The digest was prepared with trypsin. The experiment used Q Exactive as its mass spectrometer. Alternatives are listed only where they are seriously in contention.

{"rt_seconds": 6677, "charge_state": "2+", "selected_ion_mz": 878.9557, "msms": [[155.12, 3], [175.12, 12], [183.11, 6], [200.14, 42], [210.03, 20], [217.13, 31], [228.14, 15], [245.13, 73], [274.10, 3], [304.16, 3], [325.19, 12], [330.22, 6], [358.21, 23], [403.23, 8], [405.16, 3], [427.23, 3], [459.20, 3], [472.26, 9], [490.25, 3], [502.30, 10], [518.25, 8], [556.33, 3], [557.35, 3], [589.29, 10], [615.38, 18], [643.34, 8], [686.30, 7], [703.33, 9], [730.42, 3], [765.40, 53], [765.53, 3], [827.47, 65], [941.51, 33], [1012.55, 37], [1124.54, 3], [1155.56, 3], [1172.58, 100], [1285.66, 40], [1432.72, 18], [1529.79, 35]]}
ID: NLPFIC[Carbamidomethyl]ANPDIVVER, almost certain, 99%
Theoretical neutral mass: 1755.8978 Da | Precursor mass error: -0.5 ppm | Matched intensity: 91% | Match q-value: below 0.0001 | Residues whose order the peaks leave open: N1-L2
Ion assignments: 175.12 [y1], 200.14 [a2], 217.13 [internal PF-CO], 228.14 [b2], 245.13 [internal PF], 304.16 [y2], 325.19 [b3], 358.21 [internal LPF], 403.23 [y3], 459.20 [internal IC[Carbamidomethyl]AN], 472.26 [b4], 502.30 [y4], 518.25 [internal PFIC[Carbamidomethyl]], 589.29 [internal PFIC[Carbamidomethyl]A], 615.38 [y5], 643.34 [y11 2+], 703.33 [internal PFIC[Carbamidomethyl]AN], 730.42 [y6], 765.40 [y13 2+], 827.47 [y7], 941.51 [y8], 1012.55 [y9], 1172.58 [y10], 1285.66 [y11], 1432.72 [y12], 1529.79 [y13]